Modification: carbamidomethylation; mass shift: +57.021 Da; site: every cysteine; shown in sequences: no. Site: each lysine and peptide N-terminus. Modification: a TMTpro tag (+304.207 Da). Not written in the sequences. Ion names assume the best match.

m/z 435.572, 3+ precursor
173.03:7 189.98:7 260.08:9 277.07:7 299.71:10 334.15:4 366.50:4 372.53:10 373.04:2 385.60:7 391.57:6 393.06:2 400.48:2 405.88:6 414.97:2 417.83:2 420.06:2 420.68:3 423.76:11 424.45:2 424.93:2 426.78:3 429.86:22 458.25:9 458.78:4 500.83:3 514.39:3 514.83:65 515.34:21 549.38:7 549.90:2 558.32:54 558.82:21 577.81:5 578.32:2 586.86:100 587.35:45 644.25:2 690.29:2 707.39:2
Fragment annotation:
mz,ion
189.98,y2 +GN
277.07,y3 +S
707.39,y7
299.71,b2 2+ +HR
458.25,b5 2+ +PGY
514.83,b6 2+ +I
558.32,b7 2+ +S
372.53,b7 3+
586.86,b8 2+ +G
173.03,y2-NH3
260.08,y3-NH3
429.86,prec-H2O 3+
Candidate: HRPGYISGN (prob. 99%)
Modifications: only the fixed ones
Bond coverage: 5 of 8
Protein match: Antibiotic biosynthesis monooxygenase domain protein (KY5_6673, A0A291QJ06)
Protein's organism: Streptomyces formicae
Measured neutral mass: 1303.694 Da
Cleavage: one end was not made by the enzyme
Residues the ladder does not order: H1-R2, P3-Y5

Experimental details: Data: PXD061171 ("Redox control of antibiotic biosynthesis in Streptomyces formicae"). Sample species: Streptomyces formicae. Recorded for this sample: material: whole-cell biomass; medium: SFM agar; time: 5 days growth. Enzyme: trypsin. The instrument in this experiment was Orbitrap Eclipse; ions were fragmented by CID. MS2 resolution: low (0.5 m/z tolerance).